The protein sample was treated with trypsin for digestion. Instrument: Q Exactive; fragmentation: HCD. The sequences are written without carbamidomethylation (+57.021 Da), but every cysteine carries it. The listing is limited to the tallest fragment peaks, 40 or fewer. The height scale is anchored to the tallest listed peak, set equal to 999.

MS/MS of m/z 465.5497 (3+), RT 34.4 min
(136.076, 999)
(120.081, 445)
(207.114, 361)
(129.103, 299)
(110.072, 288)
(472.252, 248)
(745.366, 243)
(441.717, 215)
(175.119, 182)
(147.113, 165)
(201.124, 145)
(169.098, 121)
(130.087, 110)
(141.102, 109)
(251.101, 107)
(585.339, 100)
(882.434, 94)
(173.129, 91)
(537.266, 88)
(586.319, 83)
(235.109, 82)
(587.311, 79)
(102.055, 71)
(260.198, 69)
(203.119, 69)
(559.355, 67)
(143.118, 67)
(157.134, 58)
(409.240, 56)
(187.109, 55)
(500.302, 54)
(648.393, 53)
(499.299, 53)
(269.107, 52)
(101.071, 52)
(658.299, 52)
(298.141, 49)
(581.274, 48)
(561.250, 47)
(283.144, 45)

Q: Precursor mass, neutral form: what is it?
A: 1393.627 Da, i.e. (m/z − 1.00728) × 3.

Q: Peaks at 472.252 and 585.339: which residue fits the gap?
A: A difference of 113.087 is observed; it matches leucine or isoleucine (L/I), residue mass 113.084.

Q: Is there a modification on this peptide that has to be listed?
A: Negative.

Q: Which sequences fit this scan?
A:
- AYFMHCLPAER (99%)

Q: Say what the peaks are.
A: 102.055 -> imm E, 110.072 -> imm H, 120.081 -> imm F, 136.076 -> imm Y, 141.102 -> internal PA-CO, 169.098 -> internal PA, 175.119 -> y1, 207.114 -> a2, 235.109 -> b2, 269.107 -> internal MH, 298.141 -> internal PAE, 441.717 -> y7^2, 472.252 -> y4, 585.339 -> y5, 745.366 -> y6, 882.434 -> y7

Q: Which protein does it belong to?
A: Ornithine transcarbamylase, chloroplastic (OTC, O50039, Arabidopsis thaliana), residues 328 to 338; the same sequence is also encoded elsewhere (other genes: 6).

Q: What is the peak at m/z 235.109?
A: Assignment for m/z 235.109: b2, i.e. the first 2 residues (AY), charge 1+.

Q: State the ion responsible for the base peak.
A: The ion imm Y accounts for m/z 136.076: the immonium ion of tyrosine.

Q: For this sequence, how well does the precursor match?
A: The expected m/z is 465.5496, making the error +0.1 ppm.